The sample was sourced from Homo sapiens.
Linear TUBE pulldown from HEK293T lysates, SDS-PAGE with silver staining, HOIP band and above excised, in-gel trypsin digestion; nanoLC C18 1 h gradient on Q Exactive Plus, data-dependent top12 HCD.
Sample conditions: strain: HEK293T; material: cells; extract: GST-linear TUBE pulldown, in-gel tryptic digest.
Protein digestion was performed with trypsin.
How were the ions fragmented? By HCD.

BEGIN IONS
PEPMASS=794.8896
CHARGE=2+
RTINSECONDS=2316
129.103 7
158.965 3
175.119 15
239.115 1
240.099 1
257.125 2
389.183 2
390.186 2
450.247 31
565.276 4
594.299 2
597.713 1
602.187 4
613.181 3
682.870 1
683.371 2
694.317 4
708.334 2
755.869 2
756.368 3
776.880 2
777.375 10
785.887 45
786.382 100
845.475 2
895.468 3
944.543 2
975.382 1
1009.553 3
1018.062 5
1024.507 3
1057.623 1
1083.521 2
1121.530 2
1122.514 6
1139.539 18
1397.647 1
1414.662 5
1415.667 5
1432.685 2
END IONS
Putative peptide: QQVKIFEEDFQR plus a sodium ion in place of a proton (+21.982 Da), site not determined, uncertain
Interpreted peaks:
| m/z | ion |
|---|---|
| 175.119 | y1 |
| 239.115 | b2-H2O |
| 240.099 | b2-NH3 |
| 257.125 | b2 |
| 450.247 | y3 |
| 565.276 | y4 |
| 694.317 | y5 |
| 785.887 | p-H2O^2 |
| 786.382 | p-NH3^2 |
| 895.468 | b7 |
| 975.382 | y7-NH3 |
| 1024.507 | b8 |
| 1121.530 | b9-H2O |
| 1122.514 | b9-NH3 |
| 1139.539 | b9 |
| 1397.647 | b11-NH3 |
| 1414.662 | b11 |
| 1415.667 | b11 iso1 |